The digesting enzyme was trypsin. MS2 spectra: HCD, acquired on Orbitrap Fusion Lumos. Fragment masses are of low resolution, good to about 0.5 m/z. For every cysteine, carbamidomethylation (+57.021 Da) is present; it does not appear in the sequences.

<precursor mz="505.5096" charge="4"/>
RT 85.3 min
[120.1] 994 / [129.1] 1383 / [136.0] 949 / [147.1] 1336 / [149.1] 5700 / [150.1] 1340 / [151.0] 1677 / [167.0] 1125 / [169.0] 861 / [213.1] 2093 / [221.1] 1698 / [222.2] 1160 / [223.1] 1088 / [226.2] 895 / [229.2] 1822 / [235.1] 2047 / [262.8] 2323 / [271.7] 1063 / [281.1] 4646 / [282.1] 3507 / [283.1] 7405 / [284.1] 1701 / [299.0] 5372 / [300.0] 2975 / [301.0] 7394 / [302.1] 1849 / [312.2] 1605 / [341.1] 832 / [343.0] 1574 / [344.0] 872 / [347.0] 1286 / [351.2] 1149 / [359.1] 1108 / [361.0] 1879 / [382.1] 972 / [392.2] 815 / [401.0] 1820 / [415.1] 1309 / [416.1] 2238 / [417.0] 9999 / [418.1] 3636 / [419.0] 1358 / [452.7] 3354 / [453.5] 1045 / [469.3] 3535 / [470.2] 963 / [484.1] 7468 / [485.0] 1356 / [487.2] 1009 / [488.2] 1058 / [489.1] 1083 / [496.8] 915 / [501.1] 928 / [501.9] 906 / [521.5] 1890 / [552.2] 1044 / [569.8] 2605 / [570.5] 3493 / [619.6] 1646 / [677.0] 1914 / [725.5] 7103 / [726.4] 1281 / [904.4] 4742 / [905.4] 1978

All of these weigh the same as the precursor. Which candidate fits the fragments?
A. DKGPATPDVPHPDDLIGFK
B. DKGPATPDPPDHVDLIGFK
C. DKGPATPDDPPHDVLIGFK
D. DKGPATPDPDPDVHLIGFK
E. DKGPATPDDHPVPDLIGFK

Which one? A, DKGPATPDVPHPDDLIGFK.

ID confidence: very strong, 99%
Ion assignments:
immonium F 120.1
y1-H2O 129.1
y1 147.1
b5^2 235.1
b3-H2O 283.1
b3 301.0
y3 351.2
y8^2 452.7
b5 469.3
b5 iso1 470.2
y13^3 484.1
p-H2O^4 501.1
y9^2 521.5
b6-H2O 552.2
y10^2 569.8
y11^2 619.6
y12^2 677.0
y13^2 725.5
y8 904.4
y8 iso1 905.4